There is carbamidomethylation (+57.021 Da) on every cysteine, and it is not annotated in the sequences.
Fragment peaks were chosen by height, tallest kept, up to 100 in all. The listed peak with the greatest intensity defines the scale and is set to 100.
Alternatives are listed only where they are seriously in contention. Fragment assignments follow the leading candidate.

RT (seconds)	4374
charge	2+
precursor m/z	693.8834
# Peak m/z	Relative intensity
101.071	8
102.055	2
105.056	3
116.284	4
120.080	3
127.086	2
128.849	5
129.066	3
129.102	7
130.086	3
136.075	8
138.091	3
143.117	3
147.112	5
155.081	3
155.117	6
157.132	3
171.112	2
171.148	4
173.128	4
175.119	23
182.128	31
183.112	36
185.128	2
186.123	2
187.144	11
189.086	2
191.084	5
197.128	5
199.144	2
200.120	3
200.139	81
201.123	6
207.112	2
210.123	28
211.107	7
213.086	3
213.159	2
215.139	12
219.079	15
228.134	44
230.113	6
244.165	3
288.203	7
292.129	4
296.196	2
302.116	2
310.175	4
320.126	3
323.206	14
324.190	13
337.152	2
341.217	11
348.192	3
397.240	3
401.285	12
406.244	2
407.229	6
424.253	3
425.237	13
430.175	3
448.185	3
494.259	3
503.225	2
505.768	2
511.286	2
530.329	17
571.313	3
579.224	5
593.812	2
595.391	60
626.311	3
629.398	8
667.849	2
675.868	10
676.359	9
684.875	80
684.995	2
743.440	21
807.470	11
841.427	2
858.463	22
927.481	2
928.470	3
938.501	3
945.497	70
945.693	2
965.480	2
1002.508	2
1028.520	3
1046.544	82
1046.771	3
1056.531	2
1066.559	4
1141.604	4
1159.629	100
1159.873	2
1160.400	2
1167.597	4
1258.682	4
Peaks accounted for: a1+ at 101.071, imm(E) at 102.055, y1+ at 175.119, internal-LT-CO at 187.144, internal-TS at 189.086, internal-LT-H2O at 197.128, a2+ at 200.139, b2-H2O+ at 210.123, b2-NH3+ at 211.107, internal-VL at 213.159, internal-LT at 215.139, b2+ at 228.134, y2+ at 288.203, b3-H2O+ at 323.206, b3-NH3+ at 324.190, b3+ at 341.217, y3+ at 401.285, b4-H2O+ at 424.253, b4-NH3+ at 425.237, b5-H2O+ at 511.286, y4+ at 530.329, y10-H2O++ at 571.313, b6-H2O+ at 626.311, y5+ at 629.398, parent-H2O++ at 684.875, y6+ at 743.440, y7+ at 858.463, y8-H2O+ at 927.481, y8-NH3+ at 928.470, y8+ at 945.497, y9+ at 1046.544, y10+ at 1159.629
Matches:
1. QVLTSDNVELLR [near certain]
Mods: none
Chemical formula: C59H103N17O21
Calculated mass: 1385.7514 Da
Mass error: +0.6 ppm
Share of listed intensity explained: 66%
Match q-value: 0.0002
Protein: Mce/MlaD domain-containing protein (AXG93_2960s1170, A0A176W732)
Taxon: Marchantia polymorpha
Precursor neutral mass: 1385.752 Da
Order not fixed by the main ion series: Q1-V2

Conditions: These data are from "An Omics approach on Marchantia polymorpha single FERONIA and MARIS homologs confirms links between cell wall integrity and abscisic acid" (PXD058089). Sample species: Marchantia polymorpha. Sample conditions: run type: fraction series; material: thallus with rhizoids; pooled conditions: Tak-1, Tak-2, Mpfer-1, Mpmri-1; extract: strong cation exchange fractionation; fraction: SCX fraction 5. The proteins had been digested by trypsin. Spectra from Q Exactive Plus, fragmentation method HCD.